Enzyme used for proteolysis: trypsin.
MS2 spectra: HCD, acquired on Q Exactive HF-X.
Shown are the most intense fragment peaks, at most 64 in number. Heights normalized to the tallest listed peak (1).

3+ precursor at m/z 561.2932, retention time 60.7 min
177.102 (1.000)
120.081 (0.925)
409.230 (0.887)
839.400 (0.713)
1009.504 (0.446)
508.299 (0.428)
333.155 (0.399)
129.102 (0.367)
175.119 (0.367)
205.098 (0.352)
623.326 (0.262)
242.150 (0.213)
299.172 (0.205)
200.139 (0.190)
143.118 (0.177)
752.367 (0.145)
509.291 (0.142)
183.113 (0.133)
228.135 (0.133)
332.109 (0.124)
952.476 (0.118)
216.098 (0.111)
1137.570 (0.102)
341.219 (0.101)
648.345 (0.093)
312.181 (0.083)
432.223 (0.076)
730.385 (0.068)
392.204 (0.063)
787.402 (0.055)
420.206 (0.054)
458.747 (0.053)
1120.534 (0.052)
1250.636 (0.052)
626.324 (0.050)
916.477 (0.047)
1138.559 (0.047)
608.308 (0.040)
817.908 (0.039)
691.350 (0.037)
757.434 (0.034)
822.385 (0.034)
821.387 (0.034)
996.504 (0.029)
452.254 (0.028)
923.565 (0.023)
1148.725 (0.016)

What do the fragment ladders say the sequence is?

Precursor m/z = 561.2932, charge = 3+, neutral mass = 1680.858 Da.

y series | from C-terminus | start H2O + H+ (19.018):
y1 175.119: +156.101 = R
y2 312.181: +137.062 = H
y3 409.230: +97.049 = P
y4 508.299: +99.069 = V
y5 623.326: +115.027 = D
y6 752.367: +129.041 = E
y7 839.400: +87.033 = S
y8 952.476: +113.076 = L/I
y9 1009.504: +57.028 = G
y10 1137.570: +128.066 = Q
y11 1250.636: +113.066 = L/I
Beyond the last y ion, up to the whole peptide (MH+): 431.23 = a gap that this step does not resolve

b-ion series, N-terminus onward, starting at 1.007 (a proton):
b2 205.098: +204.091 = a gap that may be F + G (this step gives no order)
b3 333.155: +128.057 = Q
b4 432.223: +99.068 = V
b? 730.385: +298.162 = a gap that this step does not resolve

Together the steps give (204.091 Da)QVLQGLSEDVPHR, with each open stretch written as its mass. L stands for leucine or isoleucine, which have the same mass.

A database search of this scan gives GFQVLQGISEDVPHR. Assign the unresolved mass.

The gap of 204.091 is GF, calculated 204.090.
Whole peptide: calculated 1680.858 Da, measured 1680.858.

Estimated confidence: firm
Marked peaks: 120.081 [immonium F], 175.119 [y1], 177.102 [a2], 200.139 [QV-CO internal], 205.098 [b2], 228.135 [QV internal], 242.150 [LQ internal], 299.172 [LQG internal], 312.181 [y2], 332.109 [SED internal], 333.155 [b3], 341.219 [QVL internal], 392.204 [y3-NH3], 409.230 [y3], 420.206 [y7 2+], 432.223 [b4], 508.299 [y4], 623.326 [y5], 730.385 [b7], 752.367 [y6], 821.387 [y7-H2O], 822.385 [y7-NH3], 839.400 [y7], 952.476 [y8], 1009.504 [y9], 1120.534 [y10-NH3], 1137.570 [y10], 1250.636 [y11]